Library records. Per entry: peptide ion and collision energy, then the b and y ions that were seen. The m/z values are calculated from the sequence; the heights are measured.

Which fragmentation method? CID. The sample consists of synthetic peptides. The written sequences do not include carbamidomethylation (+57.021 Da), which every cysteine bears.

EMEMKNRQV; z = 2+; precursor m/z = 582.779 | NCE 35
1047.471 -- 0.019 (b8+)
919.412 -- 0.196 (b7+)
904.467 -- 0.146 (y7+)
775.424 -- 0.608 (y6+)
763.311 -- 0.038 (b6+)
649.268 -- 0.010 (b5+)
644.384 -- 0.502 (y5+)
524.239 -- 1.000 (b8++)
521.173 -- 0.044 (b4+)
518.257 -- 0.893 (y8++)
516.289 -- 0.746 (y4+)
460.210 -- 0.130 (b7++)
452.737 -- 0.303 (y7++)
402.246 -- 0.210 (y3+)
390.133 -- 0.186 (b3+)
388.216 -- 0.422 (y6++)
325.138 -- 0.008 (b5++)
322.696 -- 0.100 (y5++)
261.090 -- 0.170 (b2+)
246.145 -- 0.088 (y2+)

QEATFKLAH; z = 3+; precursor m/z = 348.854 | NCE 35
787.446 -- 0.001 (y7+)
716.409 -- 0.003 (y6+)
705.357 -- 0.001 (b6+)
615.361 -- 0.028 (y5+)
577.262 -- 0.015 (b5+)
468.293 -- 0.176 (y4+)
458.748 -- 0.069 (y8++)
445.243 -- 0.259 (b8++)
409.724 -- 0.005 (b7++)
394.227 -- 1.000 (y7++)
358.708 -- 0.918 (y6++)
353.182 -- 0.003 (b6++)
340.198 -- 0.468 (y3+)
308.184 -- 0.577 (y5++)
258.108 -- 0.021 (b2+)
234.650 -- 0.123 (y4++)
227.114 -- 0.123 (y2+)
170.603 -- 0.021 (y3++)
156.077 -- 0.400 (y1+)
114.061 -- 0.001 (y2++)

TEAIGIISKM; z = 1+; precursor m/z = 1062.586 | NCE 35
961.539 -- 0.027 (y9+)
913.535 -- 0.333 (b9+)
832.496 -- 0.776 (y8+)
785.440 -- 0.268 (b8+)
761.459 -- 0.307 (y7+)
698.408 -- 0.565 (b7+)
648.375 -- 0.533 (y6+)
591.353 -- 0.152 (y5+)
585.324 -- 1.000 (b6+)
478.269 -- 0.570 (y4+)
472.240 -- 0.358 (b5+)
415.219 -- 0.130 (b4+)
365.185 -- 0.159 (y3+)
302.135 -- 0.057 (b3+)

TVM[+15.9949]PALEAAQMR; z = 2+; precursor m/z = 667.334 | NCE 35
1159.549 -- 0.035 (b11+)
1133.544 -- 0.066 (y10+)
1028.508 -- 0.021 (b10+)
986.509 -- 0.679 (y9+)
900.450 -- 0.019 (b9+)
889.456 -- 0.058 (y8+)
829.412 -- 0.020 (b8+)
818.419 -- 0.048 (y7+)
758.375 -- 0.047 (b7+)
705.335 -- 0.144 (y6+)
629.333 -- 0.099 (b6+)
616.810 -- 0.032 (y11++)
576.292 -- 0.078 (y5+)
567.276 -- 1.000 (y10++)
516.249 -- 0.027 (b5+)
505.255 -- 0.033 (y4+)
493.758 -- 0.033 (y9++)
445.232 -- 0.048 (y8++)
445.212 -- 0.048 (b4+)
434.218 -- 0.039 (y3+)
353.171 -- 0.005 (y6++)
348.159 -- 0.102 (b3+)
306.159 -- 0.018 (y2+)
201.123 -- 0.015 (b2+)

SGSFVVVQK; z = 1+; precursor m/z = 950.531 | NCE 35
863.499 -- 0.011 (y8+)
806.477 -- 0.113 (y7+)
804.425 -- 0.325 (b8+)
719.445 -- 0.090 (y6+)
676.366 -- 0.740 (b7+)
577.298 -- 1.000 (b6+)
572.377 -- 0.173 (y5+)
478.230 -- 0.554 (b5+)
473.308 -- 0.508 (y4+)
379.161 -- 0.065 (b4+)
374.240 -- 0.446 (y3+)
275.171 -- 0.026 (y2+)

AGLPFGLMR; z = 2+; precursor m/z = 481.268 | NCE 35
890.492 -- 0.002 (y8+)
833.470 -- 0.005 (y7+)
787.417 -- 0.014 (b8+)
720.386 -- 0.593 (y6+)
656.377 -- 0.055 (b7+)
623.333 -- 0.028 (y5+)
543.293 -- 0.007 (b6+)
486.271 -- 0.003 (b5+)
476.265 -- 0.035 (y4+)
445.749 -- 0.006 (y8++)
419.243 -- 0.008 (y3+)
417.239 -- 0.142 (y7++)
360.697 -- 1.000 (y6++)
339.203 -- 0.015 (b4+)
312.170 -- 0.002 (y5++)
306.159 -- 0.056 (y2+)
242.150 -- 0.118 (b3+)
175.119 -- 0.013 (y1+)

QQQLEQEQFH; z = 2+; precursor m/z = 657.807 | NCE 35
1159.538 -- 0.045 (b9+)
1058.490 -- 0.183 (y8+)
1012.469 -- 0.035 (b8+)
930.432 -- 0.346 (y7+)
884.411 -- 0.044 (b7+)
817.348 -- 1.000 (y6+)
755.368 -- 0.029 (b6+)
688.305 -- 0.721 (y5+)
627.310 -- 0.080 (b5+)
560.246 -- 0.383 (y4+)
529.749 -- 0.222 (y8++)
498.267 -- 0.049 (b4+)
431.204 -- 0.231 (y3+)
409.177 -- 0.008 (y6++)
385.183 -- 0.028 (b3+)
303.145 -- 0.161 (y2+)
257.124 -- 0.075 (b2+)

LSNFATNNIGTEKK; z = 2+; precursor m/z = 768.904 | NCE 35
1423.718 -- 0.003 (y13+)
1390.696 -- 0.074 (b13+)
1336.686 -- 0.080 (y12+)
1262.601 -- 0.099 (b12+)
1222.643 -- 0.193 (y11+)
1133.559 -- 0.036 (b11+)
1075.574 -- 1.000 (y10+)
1032.511 -- 0.025 (b10+)
1004.537 -- 0.981 (y9+)
975.489 -- 0.087 (b9+)
903.489 -- 0.425 (y8+)
862.405 -- 0.085 (b8+)
789.446 -- 0.181 (y7+)
748.362 -- 0.083 (b7+)
712.362 -- 0.531 (y13++)
695.852 -- 0.039 (b13++)
675.404 -- 0.165 (y6+)
668.846 -- 0.769 (y12++)
634.320 -- 0.065 (b6+)
611.825 -- 0.233 (y11++)
562.320 -- 0.461 (y5+)
538.291 -- 0.093 (y10++)
533.272 -- 0.130 (b5+)
505.298 -- 0.166 (y4+)
502.772 -- 0.035 (y9++)
462.235 -- 0.061 (b4+)
452.248 -- 0.007 (y8++)
404.250 -- 0.044 (y3+)
395.227 -- 0.010 (y7++)
315.166 -- 0.060 (b3+)
275.208 -- 0.136 (y2+)

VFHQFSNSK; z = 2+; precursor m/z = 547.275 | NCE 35
994.474 -- 0.006 (y8+)
947.437 -- 0.019 (b8+)
860.405 -- 0.015 (b7+)
847.406 -- 0.182 (y7+)
746.362 -- 0.020 (b6+)
710.347 -- 0.211 (y6+)
659.330 -- 0.039 (b5+)
582.288 -- 0.149 (y5+)
512.262 -- 0.070 (b4+)
497.741 -- 0.195 (y8++)
474.222 -- 0.002 (b8++)
435.220 -- 0.051 (y4+)
424.206 -- 1.000 (y7++)
384.203 -- 0.113 (b3+)
355.677 -- 0.004 (y6++)
348.188 -- 0.017 (y3+)
330.169 -- 0.002 (b5++)
247.144 -- 0.019 (b2+)
234.145 -- 0.013 (y2+)
218.114 -- 0.001 (y4++)